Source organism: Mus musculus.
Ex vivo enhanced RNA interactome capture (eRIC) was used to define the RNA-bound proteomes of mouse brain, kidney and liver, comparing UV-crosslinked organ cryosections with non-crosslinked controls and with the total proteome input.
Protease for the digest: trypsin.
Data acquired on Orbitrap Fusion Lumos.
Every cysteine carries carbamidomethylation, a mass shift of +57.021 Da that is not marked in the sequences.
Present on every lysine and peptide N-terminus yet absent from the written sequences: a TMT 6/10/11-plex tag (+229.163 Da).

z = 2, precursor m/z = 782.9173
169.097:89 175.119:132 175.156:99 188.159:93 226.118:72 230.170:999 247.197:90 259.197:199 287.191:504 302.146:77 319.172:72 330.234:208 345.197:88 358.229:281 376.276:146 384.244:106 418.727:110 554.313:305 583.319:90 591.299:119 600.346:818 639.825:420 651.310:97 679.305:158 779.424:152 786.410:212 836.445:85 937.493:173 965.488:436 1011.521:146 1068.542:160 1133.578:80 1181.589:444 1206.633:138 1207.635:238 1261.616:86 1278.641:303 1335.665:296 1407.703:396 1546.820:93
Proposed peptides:
  GPP[Oxidation]GPQGEPALSGR, probability 0.90
Mods: oxidation on P3 | Elemental formula: C64[13C]4H110N19[15N]O22 | Error: -0.5 ppm | Intensity explained: 71% | Bonds covered: 10 of 13 | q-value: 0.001 | Species: Mus musculus | Precursor neutral mass: 1563.820 Da | Residues the ladder does not order: P5-Q6, P9-A10, S12-G13
Peak identities:
169.097 89 int. PA
175.119 132 y1
175.156 99 none
188.159 93 none
226.118 72 int. PQ
230.170 999 intact tag
247.197 90 none
259.197 199 a1
287.191 504 b1
302.146 77 y3-NH3
319.172 72 y3
330.234 208 none
345.197 88 none
358.229 281 none
376.276 146 none
384.244 106 b2
418.727 110 none
554.313 305 b4
583.319 90 y6-NH3
591.299 119 y12^2+
600.346 818 y6
639.825 420 y13^2+
651.310 97 none
679.305 158 none
779.424 152 b6
786.410 212 y8
836.445 85 b7
937.493 173 a8
965.488 436 b8
1011.521 146 y10
1068.542 160 y11
1133.578 80 b10
1181.589 444 y12
1206.633 138 none
1207.635 238 none
1261.616 86 y13-NH3
1278.641 303 y13
1335.665 296 none
1407.703 396 none
1546.820 93 none